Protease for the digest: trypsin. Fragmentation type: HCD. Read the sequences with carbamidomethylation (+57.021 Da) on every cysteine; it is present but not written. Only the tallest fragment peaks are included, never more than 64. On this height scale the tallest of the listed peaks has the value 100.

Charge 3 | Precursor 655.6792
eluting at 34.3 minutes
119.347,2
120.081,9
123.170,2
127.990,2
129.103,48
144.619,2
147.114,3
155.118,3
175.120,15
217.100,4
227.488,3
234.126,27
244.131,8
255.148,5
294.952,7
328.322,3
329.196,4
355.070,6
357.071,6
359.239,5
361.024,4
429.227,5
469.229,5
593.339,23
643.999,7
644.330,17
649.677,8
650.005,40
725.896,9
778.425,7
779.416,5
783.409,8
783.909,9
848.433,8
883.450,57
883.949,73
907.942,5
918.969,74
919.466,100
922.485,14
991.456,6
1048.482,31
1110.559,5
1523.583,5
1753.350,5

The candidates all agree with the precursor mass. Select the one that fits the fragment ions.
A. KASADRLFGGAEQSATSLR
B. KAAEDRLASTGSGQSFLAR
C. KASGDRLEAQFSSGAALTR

Final answer: B, KAAEDRLASTGSGQSFLAR. b and y ions matched: 3 for A, 10 for B and 4 for C.

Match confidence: 99%
Annotated peaks: 120.081 imm. F, 175.120 y1, 359.239 y3, 593.339 y5, 649.677 precursor-18(3+), 650.005 precursor-17(3+), 725.896 y14(2+), 778.425 y7, 783.409 y15(2+), 783.909 y15(2+) isotope, 848.433 y8-17, 883.450 y17(2+), 883.949 y17(2+) isotope, 918.969 y18(2+), 919.466 y18(2+) isotope, 922.485 y9, 1110.559 y11